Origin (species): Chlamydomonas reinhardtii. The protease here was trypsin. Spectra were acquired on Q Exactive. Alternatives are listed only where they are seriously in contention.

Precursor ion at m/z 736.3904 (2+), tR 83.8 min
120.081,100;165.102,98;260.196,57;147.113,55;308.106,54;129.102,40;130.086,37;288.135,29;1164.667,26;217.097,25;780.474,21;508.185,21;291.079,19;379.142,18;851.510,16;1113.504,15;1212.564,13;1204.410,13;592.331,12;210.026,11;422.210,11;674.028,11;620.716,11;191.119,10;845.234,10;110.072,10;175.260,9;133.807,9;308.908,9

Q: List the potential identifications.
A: FC[Carbamidomethyl]AEIAHNVAVLK (confidence 99%)

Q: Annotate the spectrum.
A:
* 120.081 = imm(F)
* 260.196 = y2+
* 147.113 = y1+
* 308.106 = b2+
* 129.102 = y1-H2O+
* 130.086 = y1-NH3+
* 1164.667 = y11+
* 780.474 = y7+
* 508.185 = b4+
* 379.142 = b3+
* 851.510 = y8+
* 1113.504 = b10+
* 1212.564 = b11+
* 110.072 = imm(H)

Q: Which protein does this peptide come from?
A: Uncharacterized protein (CHLRE_06g289550v5, A8J2G4), residues 93 to 105.